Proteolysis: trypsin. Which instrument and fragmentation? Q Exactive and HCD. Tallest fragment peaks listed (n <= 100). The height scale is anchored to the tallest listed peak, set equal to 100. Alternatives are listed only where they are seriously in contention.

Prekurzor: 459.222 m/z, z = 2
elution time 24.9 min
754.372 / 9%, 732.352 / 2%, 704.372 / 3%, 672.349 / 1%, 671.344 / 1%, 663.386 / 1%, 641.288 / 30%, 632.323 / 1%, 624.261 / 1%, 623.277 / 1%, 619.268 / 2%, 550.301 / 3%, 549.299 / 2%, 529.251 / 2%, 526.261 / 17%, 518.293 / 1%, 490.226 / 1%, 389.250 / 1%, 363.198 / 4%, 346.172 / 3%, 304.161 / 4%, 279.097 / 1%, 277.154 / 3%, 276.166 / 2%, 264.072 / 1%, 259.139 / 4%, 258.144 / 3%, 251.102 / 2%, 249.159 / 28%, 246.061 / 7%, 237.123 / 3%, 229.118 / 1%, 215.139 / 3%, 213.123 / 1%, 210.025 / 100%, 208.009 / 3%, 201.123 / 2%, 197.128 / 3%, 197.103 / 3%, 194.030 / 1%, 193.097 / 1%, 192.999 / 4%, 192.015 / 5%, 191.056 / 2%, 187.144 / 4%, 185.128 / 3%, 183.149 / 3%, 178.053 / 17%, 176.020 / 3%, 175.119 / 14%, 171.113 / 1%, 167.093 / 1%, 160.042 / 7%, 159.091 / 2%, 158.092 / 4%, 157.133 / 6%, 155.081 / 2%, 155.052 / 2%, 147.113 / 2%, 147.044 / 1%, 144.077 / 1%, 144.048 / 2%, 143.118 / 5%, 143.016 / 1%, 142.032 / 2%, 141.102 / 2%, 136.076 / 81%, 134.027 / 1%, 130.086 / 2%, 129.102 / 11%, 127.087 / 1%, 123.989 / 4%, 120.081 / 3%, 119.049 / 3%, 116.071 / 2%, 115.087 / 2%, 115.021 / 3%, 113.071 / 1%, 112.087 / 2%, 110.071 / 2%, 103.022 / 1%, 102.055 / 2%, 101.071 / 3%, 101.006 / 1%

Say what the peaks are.
175.119 y1 +R
276.166 y2 +T
363.198 y3 +S
526.261 y4 +Y
641.288 y5 +D
754.372 y6 +L
277.154 b2 +YL
158.092 y1-NH3
346.172 y3-NH3
623.277 y5-H2O
624.261 b5-H2O
249.159 a2
201.123 internal LD-CO
229.118 internal LD
251.102 internal YS
279.097 internal DY
112.087 imm R-NH3
136.076 imm Y

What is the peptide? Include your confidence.
YLDYSTR
Confidence: 0.99
Other contenders: none

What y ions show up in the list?
y1, y2, y3, y4, y5 and y6.